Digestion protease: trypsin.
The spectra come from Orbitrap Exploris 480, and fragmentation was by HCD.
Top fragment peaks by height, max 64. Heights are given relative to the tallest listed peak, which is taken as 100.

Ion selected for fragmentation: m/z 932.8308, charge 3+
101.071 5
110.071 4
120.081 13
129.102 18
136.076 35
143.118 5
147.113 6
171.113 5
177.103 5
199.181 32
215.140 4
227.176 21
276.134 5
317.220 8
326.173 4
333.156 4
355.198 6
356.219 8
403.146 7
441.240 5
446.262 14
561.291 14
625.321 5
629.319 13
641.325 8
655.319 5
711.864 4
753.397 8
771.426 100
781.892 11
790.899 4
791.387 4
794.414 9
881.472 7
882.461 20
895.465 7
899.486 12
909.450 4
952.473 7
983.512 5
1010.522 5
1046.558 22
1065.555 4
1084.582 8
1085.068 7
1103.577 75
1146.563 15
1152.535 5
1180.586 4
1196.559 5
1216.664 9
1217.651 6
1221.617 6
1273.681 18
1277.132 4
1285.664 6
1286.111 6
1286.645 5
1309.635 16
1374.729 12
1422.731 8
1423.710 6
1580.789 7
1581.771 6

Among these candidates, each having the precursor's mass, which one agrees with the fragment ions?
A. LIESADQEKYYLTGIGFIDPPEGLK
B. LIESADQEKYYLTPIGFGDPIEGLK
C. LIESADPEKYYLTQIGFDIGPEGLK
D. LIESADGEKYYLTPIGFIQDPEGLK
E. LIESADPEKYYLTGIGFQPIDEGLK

E, namely LIESADPEKYYLTGIGFQPIDEGLK. Matched fragment ions of the b and y series: 7 for A, 8 for B, 15 for C, 13 for D and 23 for E.

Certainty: 90%
Assigned peaks:
101.071,imm Q
120.081,imm F
129.102,y1-H2O
136.076,imm Y
143.118,GI-CO internal
147.113,y1
171.113,GI internal
199.181,a2
215.140,LT internal
227.176,b2
276.134,FQ internal
317.220,y3
326.173,PID internal
333.156,GFQ internal
355.198,PEK internal
356.219,b3
403.146,ESAD internal
441.240,y8-H2O²⁺
446.262,y4
561.291,y5
625.321,PIDEGL internal
629.319,b6
655.319,b11²⁺
711.864,b12²⁺
771.426,y7
781.892,b14-H2O²⁺
790.899,b14²⁺
794.414,PEKYYL internal
881.472,y8-H2O
882.461,y8-NH3
899.486,y8
983.512,b9
1046.558,y9
1084.582,y19²⁺
1103.577,y10
1146.563,b10
1216.664,y11
1273.681,y12
1277.132,y23-NH3²⁺
1309.635,b11
1374.729,y13
1422.731,b12
1580.789,b14